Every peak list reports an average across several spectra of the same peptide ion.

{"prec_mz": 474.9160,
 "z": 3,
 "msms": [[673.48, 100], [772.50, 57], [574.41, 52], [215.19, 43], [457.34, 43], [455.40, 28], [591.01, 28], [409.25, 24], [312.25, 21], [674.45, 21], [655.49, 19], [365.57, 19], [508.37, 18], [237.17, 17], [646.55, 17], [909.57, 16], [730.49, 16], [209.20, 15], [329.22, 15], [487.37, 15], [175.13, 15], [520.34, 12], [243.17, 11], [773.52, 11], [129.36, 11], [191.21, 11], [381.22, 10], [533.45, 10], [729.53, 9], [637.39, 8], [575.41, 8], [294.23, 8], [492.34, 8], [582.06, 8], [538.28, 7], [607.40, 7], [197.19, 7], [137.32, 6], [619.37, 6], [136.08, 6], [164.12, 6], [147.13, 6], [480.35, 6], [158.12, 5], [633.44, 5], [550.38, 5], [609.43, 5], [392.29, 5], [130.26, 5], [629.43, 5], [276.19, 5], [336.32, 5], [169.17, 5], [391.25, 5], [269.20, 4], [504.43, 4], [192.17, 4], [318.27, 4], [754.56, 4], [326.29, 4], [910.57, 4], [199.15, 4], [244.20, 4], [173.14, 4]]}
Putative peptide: LEN[Deamidated]GVHVVSGTPGR - 0.99
Mods: deamidation on N3
Chemical formula: C60H99N19O21
Monoisotopic mass: 1421.7263 Da
Backbone bonds with an ion: 10 of 13
Residues the ladder does not order: G4-V5, G10-T11, P12-G13
Annotation: 158.12 (y1-NH3+), 175.13 (y1+), 215.19 (a2+), 243.17 (b2+), 312.25 (y3-NH3+), 326.29 (b6++), 329.22 (y3+), 455.40 (y9++), 487.37 (y5+), 533.45 (y11++), 574.41 (y6+), 575.41 (y6+ iso1), 591.01 (y12++), 633.44 (b6-H2O+), 646.55 (y13-H2O++), 655.49 (y13++), 673.48 (y7+), 674.45 (y7+ iso1), 772.50 (y8+), 773.52 (y8+ iso1), 909.57 (y9+), 910.57 (y9+ iso1)

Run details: Taxon: Zea mays. The fragments were produced by HCD. Fragments were measured at unit resolution, so match them within 0.5 m/z.